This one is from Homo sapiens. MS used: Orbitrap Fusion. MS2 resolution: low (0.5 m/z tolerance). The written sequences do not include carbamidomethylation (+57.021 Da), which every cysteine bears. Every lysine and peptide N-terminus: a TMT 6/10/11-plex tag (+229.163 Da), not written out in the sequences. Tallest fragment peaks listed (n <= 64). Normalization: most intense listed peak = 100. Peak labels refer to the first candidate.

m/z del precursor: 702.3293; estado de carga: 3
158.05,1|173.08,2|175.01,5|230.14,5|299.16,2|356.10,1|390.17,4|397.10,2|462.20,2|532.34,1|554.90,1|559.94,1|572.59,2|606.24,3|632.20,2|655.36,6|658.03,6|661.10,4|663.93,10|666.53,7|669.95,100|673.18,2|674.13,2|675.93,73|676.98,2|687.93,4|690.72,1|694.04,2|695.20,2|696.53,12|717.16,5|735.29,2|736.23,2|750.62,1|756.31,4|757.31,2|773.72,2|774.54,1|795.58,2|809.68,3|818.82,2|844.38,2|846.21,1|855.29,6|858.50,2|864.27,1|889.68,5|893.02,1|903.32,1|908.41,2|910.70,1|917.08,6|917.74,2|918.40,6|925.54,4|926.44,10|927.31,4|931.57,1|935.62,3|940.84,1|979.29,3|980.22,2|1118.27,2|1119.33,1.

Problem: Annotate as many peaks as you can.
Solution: y1 +R 175.01 | y3 +SQ 390.17 | y5 +SE 606.24 | y8 +DEE 979.29 | y11++ +PVR 666.53 | b1 +S[Phospho] 397.10 | b3 +YL 673.18 | b3-H2O 655.36 | b4-H2O 756.31 | b8-H3PO4++ 572.59 | b12-H3PO4++ 809.68 | b14-H3PO4++ 917.08 | precursor-H3PO4+++ 669.95 | precursor-H2O+++ 696.53 | b4-H2O 13C 757.31 | y8 13C 980.22

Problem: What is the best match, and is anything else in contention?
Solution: S[Phospho]YLTPVRDEESESQR (confidence 0.99)

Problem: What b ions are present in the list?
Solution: b1 and b3.

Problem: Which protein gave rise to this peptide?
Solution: Protein phosphatase 1 regulatory subunit 12A (PPP1R12A, O14974), residues 668 to 682.

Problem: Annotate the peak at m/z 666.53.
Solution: The ion at m/z 666.53 is y11++, corresponding to the last 11 residues (PVRDEESESQR), charge 2+.